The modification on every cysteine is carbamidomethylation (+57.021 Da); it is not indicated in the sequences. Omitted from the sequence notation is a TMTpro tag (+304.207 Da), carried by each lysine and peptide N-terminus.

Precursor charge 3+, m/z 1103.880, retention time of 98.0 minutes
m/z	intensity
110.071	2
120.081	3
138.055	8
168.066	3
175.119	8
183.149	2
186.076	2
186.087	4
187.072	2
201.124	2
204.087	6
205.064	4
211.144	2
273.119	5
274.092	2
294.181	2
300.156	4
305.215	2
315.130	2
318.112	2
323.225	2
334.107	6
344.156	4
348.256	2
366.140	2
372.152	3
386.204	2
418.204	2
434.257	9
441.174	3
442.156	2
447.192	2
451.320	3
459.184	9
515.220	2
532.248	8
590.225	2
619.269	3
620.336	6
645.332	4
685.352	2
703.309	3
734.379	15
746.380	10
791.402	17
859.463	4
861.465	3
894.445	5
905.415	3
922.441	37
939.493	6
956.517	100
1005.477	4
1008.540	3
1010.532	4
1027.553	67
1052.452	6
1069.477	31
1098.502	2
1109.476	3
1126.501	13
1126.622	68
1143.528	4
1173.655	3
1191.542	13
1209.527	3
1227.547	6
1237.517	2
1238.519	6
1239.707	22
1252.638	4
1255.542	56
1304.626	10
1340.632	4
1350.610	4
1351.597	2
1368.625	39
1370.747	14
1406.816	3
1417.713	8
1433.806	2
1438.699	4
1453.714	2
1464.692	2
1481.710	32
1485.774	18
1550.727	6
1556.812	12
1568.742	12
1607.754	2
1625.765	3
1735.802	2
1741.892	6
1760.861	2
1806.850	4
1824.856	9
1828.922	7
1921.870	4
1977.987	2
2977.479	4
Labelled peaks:
175.119 y1 +R
418.204 y3 +NE
532.248 y4 +N
645.332 y5 +I
746.380 y6 +T
859.463 y7 +L
956.517 y8 +P
1027.553 y9 +A
1126.622 y10 +V
1239.707 y11 +I
1370.747 y12 +M
1485.774 y13 +D
1556.812 y14 +A
1741.892 y16 +GQ
1828.922 y17 +S
1438.699 y26^2
434.257 b1 +E
620.336 b2 +W
734.379 b3 +N
791.402 b4 +G
922.441 b5 +M
1069.477 b6 +M(+15.99)
1126.501 b7 +G
1255.542 b8 +E
1368.625 b9 +L
1481.710 b10 +L
1568.742 b11 +S
1625.765 b12 +G
1824.856 b14 +QA
515.220 y4-17
939.493 y8-17
1010.532 y9-17
905.415 b5-17
1005.477 b6-64
1052.452 b6-17
1109.476 b7-17
1191.542 b8-64
1238.519 b8-17
1304.626 b9-64
1350.610 b9-18
1351.597 b9-17
1417.713 b10-64
1464.692 b10-17
1550.727 b11-18
1607.754 b12-18
1735.802 b13-18
1760.861 b14-64
1806.850 b14-18
1921.870 b15-18
894.445 a5
1098.502 a7
1227.547 a8
1340.632 a9
1453.714 a10
183.149 int(PL-28)
186.087 int(GQ)
187.072 int(GE)
201.124 int(LS)
205.064 int(M(+15.99)G)
211.144 int(PL)
273.119 int(SGQ)
300.156 int(GEL)
315.130 int(QAD)
318.112 int(ADM)
334.107 int(M(+15.99)GE)
344.156 int(SGQA)
372.152 int(GQAD)
386.204 int(LSGQ)
447.192 int(M(+15.99)GEL)
305.215 intact tag
Match: EWNGMM(+15.99)GELLSGQADMIVAPLTINNER
How sure: confident, 99%
Also possible: none
Mods: oxidation on M6 | Elemental formula: C135[13C]7H230N36[15N]2O46S3 | Calculated monoisotopic mass: 3308.6164 Da | Bonds covered: 25 of 26 | Source protein: Glutamate receptor ionotropic, NMDA 1 (Grin1, P35439) | Location: 497-523 | Taxon: Rattus norvegicus | Observed mass: 3308.618 Da | Order taken from the database: N25-E26

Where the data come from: The biological material was derived from Rattus norvegicus. The sample: material: hippocampus; time: aged (70 weeks old at start); tmt mix: ethanol gavage and water gavage rats; fraction: 1. Peptides were generated by digestion with trypsin. Instrument for these spectra: Q Exactive HF.